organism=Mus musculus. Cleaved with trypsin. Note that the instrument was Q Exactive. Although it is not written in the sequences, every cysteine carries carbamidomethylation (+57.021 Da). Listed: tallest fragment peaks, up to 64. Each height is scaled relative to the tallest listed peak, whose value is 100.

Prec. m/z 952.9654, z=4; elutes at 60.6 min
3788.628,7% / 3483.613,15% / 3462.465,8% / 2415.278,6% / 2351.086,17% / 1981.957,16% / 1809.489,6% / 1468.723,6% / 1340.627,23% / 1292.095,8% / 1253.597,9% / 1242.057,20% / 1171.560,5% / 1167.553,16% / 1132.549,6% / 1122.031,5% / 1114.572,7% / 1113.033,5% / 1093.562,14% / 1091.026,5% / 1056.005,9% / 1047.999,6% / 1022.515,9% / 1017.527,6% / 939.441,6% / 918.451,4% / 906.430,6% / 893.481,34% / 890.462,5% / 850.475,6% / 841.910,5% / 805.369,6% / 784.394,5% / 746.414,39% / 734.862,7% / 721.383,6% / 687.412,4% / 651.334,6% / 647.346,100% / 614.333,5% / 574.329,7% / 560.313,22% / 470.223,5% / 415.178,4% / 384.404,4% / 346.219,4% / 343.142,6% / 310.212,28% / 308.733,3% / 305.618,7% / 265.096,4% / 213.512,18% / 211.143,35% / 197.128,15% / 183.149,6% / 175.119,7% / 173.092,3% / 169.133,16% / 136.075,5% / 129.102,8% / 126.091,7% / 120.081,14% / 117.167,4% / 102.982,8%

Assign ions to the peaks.
120.081: Imm-F
126.091: Imm-K(ac)-NH3
136.075: Imm-Y
169.133: int. PV-CO
173.092: int. TA
175.119: y1
183.149: a2
197.128: int. PV
211.143: b2
310.212: b3
415.178: int. K[+42.0106]ED
470.223: int. PEDK
560.313: y5
614.333: b11++
647.346: y6
651.334: b6
721.383: b13++
734.862: y13++
746.414: y7
784.394: y14++
841.910: y15++
893.481: y8
906.430: y16++
1022.515: y9
1056.005: y18++
1093.562: y10
1113.033: b19-NH3++
1114.572: b10
1253.597: y11
1340.627: y12
1468.723: y13
1981.957: y17
2351.086: y20-NH3

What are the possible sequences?
1. IPVPEDKYTALVDQEEK[+42.0106]EDVKSCAEFVSGSQLR - 99%

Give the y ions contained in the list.
y1, y5, y6, y7, y8, y9, y10, y11, y12, y13, y14, y15, y16, y17 and y18.

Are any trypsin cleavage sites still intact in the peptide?
2, after K7 and K21.

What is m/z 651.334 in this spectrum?
Assignment for m/z 651.334: b6, i.e. the first 6 residues (IPVPED), charge 1+.